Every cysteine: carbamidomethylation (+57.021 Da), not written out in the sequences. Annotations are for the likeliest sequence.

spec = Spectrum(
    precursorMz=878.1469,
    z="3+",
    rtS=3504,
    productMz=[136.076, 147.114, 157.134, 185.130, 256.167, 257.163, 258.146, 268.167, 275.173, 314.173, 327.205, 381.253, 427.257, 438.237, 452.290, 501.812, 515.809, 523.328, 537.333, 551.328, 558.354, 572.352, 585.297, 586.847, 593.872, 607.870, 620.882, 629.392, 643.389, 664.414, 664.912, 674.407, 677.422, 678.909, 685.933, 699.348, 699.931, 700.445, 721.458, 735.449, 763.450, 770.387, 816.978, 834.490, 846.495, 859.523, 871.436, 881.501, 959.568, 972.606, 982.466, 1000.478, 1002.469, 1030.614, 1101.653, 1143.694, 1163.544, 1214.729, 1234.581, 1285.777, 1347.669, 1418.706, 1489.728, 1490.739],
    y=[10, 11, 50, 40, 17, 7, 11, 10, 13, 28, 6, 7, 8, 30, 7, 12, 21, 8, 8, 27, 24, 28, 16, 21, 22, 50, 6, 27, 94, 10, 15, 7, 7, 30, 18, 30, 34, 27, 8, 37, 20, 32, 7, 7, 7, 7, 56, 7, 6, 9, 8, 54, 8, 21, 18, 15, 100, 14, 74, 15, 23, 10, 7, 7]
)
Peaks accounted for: {"147.114": "y1 +K", "275.173": "y2 +Q", "438.237": "y3 +Y", "699.348": "y5 +NF", "770.387": "y6 +A", "871.436": "y7 +T", "1000.478": "y8 +E", "1163.544": "y9 +Y", "1234.581": "y10 +A", "1347.669": "y11 +L", "1418.706": "y12 +A", "1489.728": "y13 +A", "185.130": "b2 +AI", "314.173": "b3 +E", "427.257": "b4 +L", "763.450": "b7 +KHA", "1030.614": "b10 +PGL", "515.809": "b10^2", "1143.694": "b11 +I", "572.352": "b11^2", "1214.729": "b12 +A", "607.870": "b12^2", "1285.777": "b13 +A", "643.389": "b13^2", "699.931": "b14^2 +L", "735.449": "b15^2 +A", "816.978": "b16^2 +Y", "881.501": "b17^2 +E", "257.163": "y2-H2O", "258.146": "y2-NH3", "982.466": "y8-H2O", "674.407": "b6-H2O", "157.134": "a2", "256.167": "IAA internal", "268.167": "PGL internal", "327.205": "AALA internal", "381.253": "PGLI internal", "452.290": "PGLIA internal", "523.328": "PGLIAA internal", "136.076": "immonium Y", "1490.739": "y13+i"}
Putative IDs:
1. AIELKHAPGLIAALAYETANFYQK (99%)
Calculated mass: 2631.4061 Da
Error: +4.9 ppm
Neutral mass: 2631.419 Da
Order not fixed by the main ion series: A1-I2, K5-A7, P8-L10, N20-F21

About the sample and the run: The sample is from Homo sapiens. Enzyme: trypsin. Acquired with HCD fragmentation.